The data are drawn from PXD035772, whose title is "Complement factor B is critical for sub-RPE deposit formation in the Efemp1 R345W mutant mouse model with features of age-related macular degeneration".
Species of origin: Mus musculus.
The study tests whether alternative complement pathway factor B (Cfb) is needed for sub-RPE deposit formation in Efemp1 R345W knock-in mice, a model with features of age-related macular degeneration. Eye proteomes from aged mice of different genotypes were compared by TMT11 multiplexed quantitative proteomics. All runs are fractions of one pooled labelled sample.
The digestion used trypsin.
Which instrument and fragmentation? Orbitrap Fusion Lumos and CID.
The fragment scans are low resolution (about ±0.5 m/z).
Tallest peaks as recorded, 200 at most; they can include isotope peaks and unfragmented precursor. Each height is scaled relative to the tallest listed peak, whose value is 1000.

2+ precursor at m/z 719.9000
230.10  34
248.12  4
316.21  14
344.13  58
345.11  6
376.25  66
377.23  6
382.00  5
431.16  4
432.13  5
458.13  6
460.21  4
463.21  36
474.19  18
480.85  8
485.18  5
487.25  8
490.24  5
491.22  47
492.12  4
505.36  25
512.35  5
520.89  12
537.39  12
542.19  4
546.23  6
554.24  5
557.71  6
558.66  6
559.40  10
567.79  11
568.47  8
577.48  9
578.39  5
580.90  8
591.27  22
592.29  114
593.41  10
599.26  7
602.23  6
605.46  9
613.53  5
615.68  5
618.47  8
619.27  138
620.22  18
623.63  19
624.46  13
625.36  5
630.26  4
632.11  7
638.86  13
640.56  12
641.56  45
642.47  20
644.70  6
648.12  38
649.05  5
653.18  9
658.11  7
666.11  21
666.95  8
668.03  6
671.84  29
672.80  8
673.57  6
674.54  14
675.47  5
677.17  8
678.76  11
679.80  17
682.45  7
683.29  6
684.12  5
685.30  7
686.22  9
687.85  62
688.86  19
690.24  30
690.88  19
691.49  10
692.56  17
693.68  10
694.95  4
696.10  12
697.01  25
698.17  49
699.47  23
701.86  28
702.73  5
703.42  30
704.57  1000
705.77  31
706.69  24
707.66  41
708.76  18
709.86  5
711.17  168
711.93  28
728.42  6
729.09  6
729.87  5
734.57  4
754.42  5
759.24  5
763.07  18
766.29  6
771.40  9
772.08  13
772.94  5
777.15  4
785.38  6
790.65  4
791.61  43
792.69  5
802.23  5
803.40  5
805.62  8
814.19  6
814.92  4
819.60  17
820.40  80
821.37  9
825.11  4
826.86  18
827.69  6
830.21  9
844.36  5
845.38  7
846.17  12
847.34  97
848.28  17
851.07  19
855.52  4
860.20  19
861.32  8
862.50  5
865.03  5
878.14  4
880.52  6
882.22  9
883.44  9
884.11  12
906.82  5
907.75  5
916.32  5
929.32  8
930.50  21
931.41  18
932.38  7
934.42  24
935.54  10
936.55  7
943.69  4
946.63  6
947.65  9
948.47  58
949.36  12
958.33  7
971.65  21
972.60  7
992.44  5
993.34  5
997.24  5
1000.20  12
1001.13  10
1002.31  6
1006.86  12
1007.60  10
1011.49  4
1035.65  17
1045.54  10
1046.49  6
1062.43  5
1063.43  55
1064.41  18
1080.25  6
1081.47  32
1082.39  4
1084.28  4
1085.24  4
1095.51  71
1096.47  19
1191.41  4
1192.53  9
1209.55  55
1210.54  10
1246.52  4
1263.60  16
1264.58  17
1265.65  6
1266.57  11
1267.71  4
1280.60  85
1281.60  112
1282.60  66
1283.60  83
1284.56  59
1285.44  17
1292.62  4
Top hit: [TMT6plex]-NFQVESEK[TMT6plex]
Probability correct: 95%
PTMs: a TMT 6/10/11-plex tag on the N-terminus and a TMT 6/10/11-plex tag on K8
Chemical formula: C58[13C]8H105N13[15N]2O20
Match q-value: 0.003
Source protein: Guanylate-binding protein 3 (Gbp3, Q61107)
Residues: 254-261
Taxon: Mus musculus
Neutral mass: 1437.785 Da
Stretches of unproven order: V4-E5
Matched peaks: y1 = 376.25, y2 = 505.36, y3 = 592.29, y5 = 820.40, y6 = 948.47, y7 = 1095.51, b1 = 344.13, b2 = 491.22, b3 = 619.27, b5 = 847.34, b6 = 934.42, b7 = 1063.43, y4-H2O = 703.42, y6-H2O = 930.50, a2 = 463.21, a3 = 591.27, parent-H2O++ = 711.17, y1 isotope = 377.23, b2 isotope = 492.12, y3 isotope = 593.41, b3 isotope = 620.22, y5 isotope = 821.37, b5 isotope = 848.28, b6 isotope = 935.54, y6 isotope = 949.36, b7 isotope = 1064.41, y7 isotope = 1096.47